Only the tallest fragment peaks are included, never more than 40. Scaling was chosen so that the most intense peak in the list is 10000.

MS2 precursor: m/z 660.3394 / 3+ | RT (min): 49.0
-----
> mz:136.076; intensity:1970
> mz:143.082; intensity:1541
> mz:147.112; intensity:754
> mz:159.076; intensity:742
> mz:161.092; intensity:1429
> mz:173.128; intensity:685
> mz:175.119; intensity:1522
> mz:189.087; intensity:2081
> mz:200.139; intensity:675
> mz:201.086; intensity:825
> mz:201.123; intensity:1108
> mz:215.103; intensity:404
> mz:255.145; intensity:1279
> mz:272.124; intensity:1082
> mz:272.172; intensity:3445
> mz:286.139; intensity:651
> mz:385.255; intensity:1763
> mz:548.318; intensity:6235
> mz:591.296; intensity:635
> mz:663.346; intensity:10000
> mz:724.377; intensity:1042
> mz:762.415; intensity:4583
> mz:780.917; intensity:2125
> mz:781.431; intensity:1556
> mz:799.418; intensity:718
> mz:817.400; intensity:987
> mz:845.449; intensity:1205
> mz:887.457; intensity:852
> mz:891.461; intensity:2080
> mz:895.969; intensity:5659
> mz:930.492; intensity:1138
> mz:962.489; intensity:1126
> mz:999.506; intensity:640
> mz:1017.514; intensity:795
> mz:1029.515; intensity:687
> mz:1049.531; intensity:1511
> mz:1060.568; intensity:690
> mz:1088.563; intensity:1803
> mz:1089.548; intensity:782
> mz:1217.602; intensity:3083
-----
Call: STTEIRELSAEVDYIPR [confident, 99%]
Mods: none
Chemical formula: C85H139N23O31
Precursor mass error: -2.2 ppm
Explained intensity: 89%
Bonds covered: 14 of 16
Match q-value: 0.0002
Organism: Frankia alni
Peaks accounted for: 175.119: y1, 272.172: y2, 385.255: y3, 548.318: y4, 663.346: y5, 762.415: y6, 891.461: y7, 962.489: y8, 1049.531: y9, 724.377: y12++, 780.917: y13++, 845.449: y14++, 895.969: y15++, 189.087: b2, 817.400: b7, 930.492: b8, 1017.514: b9, 1088.563: b10, 1217.602: b11, 255.145: y2-NH3, 887.457: y15-NH3++, 272.124: b3-H2O, 999.506: b9-H2O, 161.092: a2, 1060.568: a10, 159.076: int(SA), 173.128: int(LS-CO), 201.086: int(AE), 201.123: int(LS), 215.103: int(VD), 136.076: imm Y

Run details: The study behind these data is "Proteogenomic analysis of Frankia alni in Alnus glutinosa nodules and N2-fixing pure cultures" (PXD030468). The biological material was derived from Frankia alni. Pellets lysed in LDS buffer with bead-beating, short SDS-PAGE, single-band in-gel reduction, iodoacetamide alkylation and trypsin digestion. NanoLC C18 60 min gradient on a Q Exactive HF, Top20 data-dependent acquisition, spectral counting. Recorded for this sample: strain: ACN14a. Digested with trypsin. The experiment used Q Exactive HF as its mass spectrometer.